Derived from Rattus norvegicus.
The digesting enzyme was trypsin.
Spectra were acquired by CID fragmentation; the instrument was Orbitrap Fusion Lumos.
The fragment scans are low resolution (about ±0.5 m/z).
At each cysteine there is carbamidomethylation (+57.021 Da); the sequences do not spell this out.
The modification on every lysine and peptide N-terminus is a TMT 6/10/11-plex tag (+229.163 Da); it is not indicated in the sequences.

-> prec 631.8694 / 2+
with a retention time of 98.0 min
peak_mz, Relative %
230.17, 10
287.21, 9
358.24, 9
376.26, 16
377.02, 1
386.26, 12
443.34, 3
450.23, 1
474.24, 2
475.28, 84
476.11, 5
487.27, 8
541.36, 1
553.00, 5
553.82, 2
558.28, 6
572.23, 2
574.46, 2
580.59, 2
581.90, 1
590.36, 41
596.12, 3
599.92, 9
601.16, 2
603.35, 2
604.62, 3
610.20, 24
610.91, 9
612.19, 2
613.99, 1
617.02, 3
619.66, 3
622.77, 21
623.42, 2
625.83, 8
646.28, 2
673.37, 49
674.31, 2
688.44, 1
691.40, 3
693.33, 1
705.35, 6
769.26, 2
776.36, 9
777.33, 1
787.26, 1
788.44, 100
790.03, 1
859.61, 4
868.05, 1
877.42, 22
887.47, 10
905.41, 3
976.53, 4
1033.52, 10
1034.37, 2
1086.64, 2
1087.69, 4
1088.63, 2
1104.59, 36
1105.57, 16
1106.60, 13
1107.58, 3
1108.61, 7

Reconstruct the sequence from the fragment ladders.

Precursor at m/z 631.8694 and 2+, hence neutral mass 1261.724 Da.

With water plus a proton (19.018) as the starting point, the y ladder from the C-terminus reads:
y1 376.26: +357.24 = K(+229.16)
y2 475.28: +99.02 = V
y3 590.36: +115.08 = D
y4 705.35: +114.99 = D
y5 776.36: +71.01 = A
y6 877.42: +101.06 = T
y7 976.53: +99.11 = V
Difference between MH+ and the last y ion: 286.20 = G with the terminal +229.16

Reading from the N-terminal end, the b series starts at a proton (1.007):
b1 287.21: +286.20 = G with the terminal +229.16
b2 386.26: +99.05 = V
b3 487.27: +101.01 = T
b4 558.28: +71.01 = A
b5 673.37: +115.09 = D
b6 788.44: +115.07 = D
b7 887.47: +99.03 = V
From the last b ion to the whole peptide (MH+, less water): 357.25 = K(+229.16)

For the matched peptide, GVTADDVK, the calculated mass is 1261.728 Da.

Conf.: confident
Annotated peaks: 788.44 = b6; 475.28 = y2; 673.37 = b5; 590.36 = y3; 877.42 = y6; 622.77 = p-H2O++; 376.26 = y1; 386.26 = b2; 887.47 = b7; 358.24 = a2 or y1-H2O; 287.21 = b1; 776.36 = y5; 487.27 = b3; 705.35 = y4; 558.28 = b4; 476.11 = y2 M+1; 976.53 = y7; 674.31 = b5 M+1; 777.33 = y5 M+1